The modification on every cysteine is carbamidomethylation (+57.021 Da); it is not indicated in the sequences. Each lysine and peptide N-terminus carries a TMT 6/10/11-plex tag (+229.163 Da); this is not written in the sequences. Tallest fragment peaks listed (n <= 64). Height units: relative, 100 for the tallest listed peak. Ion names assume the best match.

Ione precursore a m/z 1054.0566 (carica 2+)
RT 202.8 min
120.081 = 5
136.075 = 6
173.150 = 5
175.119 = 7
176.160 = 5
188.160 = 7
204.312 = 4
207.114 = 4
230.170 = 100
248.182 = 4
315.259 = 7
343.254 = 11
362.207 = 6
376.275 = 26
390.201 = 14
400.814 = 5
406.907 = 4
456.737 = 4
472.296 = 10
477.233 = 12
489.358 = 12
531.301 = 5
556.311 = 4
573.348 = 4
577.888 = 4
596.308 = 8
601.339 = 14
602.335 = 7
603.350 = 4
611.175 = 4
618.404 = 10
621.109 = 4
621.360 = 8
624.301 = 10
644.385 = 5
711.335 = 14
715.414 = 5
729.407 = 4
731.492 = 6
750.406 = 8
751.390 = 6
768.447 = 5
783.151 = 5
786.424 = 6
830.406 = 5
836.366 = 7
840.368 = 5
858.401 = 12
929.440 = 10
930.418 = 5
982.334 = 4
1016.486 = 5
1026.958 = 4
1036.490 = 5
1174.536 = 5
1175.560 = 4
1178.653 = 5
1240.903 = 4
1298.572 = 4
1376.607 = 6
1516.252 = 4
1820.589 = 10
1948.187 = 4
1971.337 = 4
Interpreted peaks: 376.275 -> y1 +K, 489.358 -> y2 +L, 618.404 -> y3 +E, 731.492 -> y4 +L, 1178.653 -> y9, 390.201 -> b1 +C, 477.233 -> b2 +S, 624.301 -> b3 +F, 711.335 -> b4 +S, 858.401 -> b5 +F, 929.440 -> b6 +A, 1016.486 -> b7 +S, 1174.536 -> b9 +GT, 1376.607 -> b11 +AM, 362.207 -> a1, 596.308 -> a3, 830.406 -> a5, 120.081 -> Imm-F, 230.170 -> tag ion
Leading candidate: CSFSFASGTAMLELK - 99%
PTMs: only the fixed ones
Chemical formula: C88[13C]8H153N19[15N]2O27S2
Share of listed intensity explained: 53%
Bonds covered: 12 of 14
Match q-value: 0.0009
Source protein: Titin (Ttn, A2ASS6)
Protein positions: 9280-9294
Taxon: Mus musculus
Observed mass: 2106.099 Da

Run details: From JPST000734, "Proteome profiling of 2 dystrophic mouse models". This sample is of Mus musculus origin. Experimental condition: strain: C57BL/6 background; material: tibialis anterior muscle; health: mixed: healthy and Duchenne muscular dystrophy models; time: 80 weeks of age; multiplexed genotypes: wild type, mdx, mdx52 (3 mice each). Proteins were proteolysed with trypsin. The fragmentation method was HCD, and the measurements were made on Q Exactive.